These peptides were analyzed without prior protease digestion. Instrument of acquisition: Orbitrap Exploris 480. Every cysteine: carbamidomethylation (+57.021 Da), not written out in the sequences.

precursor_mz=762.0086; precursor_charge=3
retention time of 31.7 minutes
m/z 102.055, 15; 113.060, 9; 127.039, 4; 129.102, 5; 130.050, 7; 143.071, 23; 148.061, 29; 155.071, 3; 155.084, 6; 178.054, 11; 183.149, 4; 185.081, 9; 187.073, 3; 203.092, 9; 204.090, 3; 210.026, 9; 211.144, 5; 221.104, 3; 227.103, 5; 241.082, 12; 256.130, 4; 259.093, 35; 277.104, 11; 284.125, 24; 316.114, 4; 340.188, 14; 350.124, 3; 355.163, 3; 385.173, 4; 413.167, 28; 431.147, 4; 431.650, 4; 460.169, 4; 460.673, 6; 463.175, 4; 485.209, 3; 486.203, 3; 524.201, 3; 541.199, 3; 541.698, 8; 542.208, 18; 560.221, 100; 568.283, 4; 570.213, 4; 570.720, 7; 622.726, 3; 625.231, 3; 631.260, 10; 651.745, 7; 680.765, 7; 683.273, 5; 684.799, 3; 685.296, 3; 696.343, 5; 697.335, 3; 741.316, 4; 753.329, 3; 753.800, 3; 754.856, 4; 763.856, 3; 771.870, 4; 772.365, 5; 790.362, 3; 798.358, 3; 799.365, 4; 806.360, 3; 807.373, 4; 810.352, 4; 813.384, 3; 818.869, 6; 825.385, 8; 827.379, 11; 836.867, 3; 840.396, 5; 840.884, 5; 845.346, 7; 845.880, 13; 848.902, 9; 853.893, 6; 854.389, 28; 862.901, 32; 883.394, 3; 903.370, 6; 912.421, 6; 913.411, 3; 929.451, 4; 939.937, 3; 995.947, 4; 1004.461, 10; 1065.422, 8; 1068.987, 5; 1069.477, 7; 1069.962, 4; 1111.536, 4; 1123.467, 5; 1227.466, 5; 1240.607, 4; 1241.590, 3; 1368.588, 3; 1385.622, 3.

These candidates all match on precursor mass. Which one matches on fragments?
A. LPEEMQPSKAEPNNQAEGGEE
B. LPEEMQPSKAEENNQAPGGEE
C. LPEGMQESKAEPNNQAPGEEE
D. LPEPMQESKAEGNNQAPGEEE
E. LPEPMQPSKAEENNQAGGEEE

Answer: D
Matched b and y ions stand at 10 for A, 11 for B, 12 for C, 18 for D and 10 for E.

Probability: 0.99
Matched peaks:
mz,ion
148.06,y1
277.10,y2
463.18,y4
560.22,y5
631.26,y6
211.14,b2
340.19,b3
568.28,b5
696.34,b6
825.39,b7
912.42,b8
1111.54,b10
1240.61,b11
827.38,b15^2
862.90,b16^2
939.94,b18^2
1004.46,b19^2
1068.99,b20^2
130.05,y1-H2O
259.09,y2-H2O
542.21,y5-H2O
741.32,y7-H2O
1227.47,y12-NH3
807.37,b7-H2O
697.34,b13-H2O^2
818.87,b15-NH3^2
853.89,b16-H2O^2
854.39,b16-NH3^2
995.95,b19-NH3^2
183.15,a2
155.08,int PG
187.07,int EG
227.10,int PE
284.13,int PGE
316.11,int GEE
355.16,int APGE
413.17,int PGEE
486.20,int EPMQ
102.06,immonium E